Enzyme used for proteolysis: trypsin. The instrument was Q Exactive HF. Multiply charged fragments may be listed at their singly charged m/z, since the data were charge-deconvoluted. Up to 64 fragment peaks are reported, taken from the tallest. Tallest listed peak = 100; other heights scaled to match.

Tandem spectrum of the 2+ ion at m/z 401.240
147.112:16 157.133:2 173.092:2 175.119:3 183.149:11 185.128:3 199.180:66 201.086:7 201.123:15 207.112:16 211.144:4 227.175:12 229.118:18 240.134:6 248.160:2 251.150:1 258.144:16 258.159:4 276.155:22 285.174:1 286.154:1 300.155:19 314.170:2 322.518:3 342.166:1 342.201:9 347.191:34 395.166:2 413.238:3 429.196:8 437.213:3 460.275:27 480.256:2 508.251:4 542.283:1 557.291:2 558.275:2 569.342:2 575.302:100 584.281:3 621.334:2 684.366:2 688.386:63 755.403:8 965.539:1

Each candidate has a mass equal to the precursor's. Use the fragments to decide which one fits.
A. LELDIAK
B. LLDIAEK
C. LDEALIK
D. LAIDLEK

It's B: LLDIAEK.

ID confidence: firm
Fragment assignments: y_1 147.112, y_2 276.155, y_3 347.191, y_4 460.275, y_5 575.302, y_6 688.386, b_2 227.175, b_3 342.201, y_2-H2O 258.144, y_5-H2O 557.291, y_5-NH3 558.275, a_2 199.180, internal IA-CO 157.133, internal AE-CO 173.092, internal IA 185.128, internal AE 201.086, internal LD-CO 201.123, internal LD 229.118, internal DIA 300.155, internal IAE 314.170, internal LDIA 413.238, internal DIAE 429.196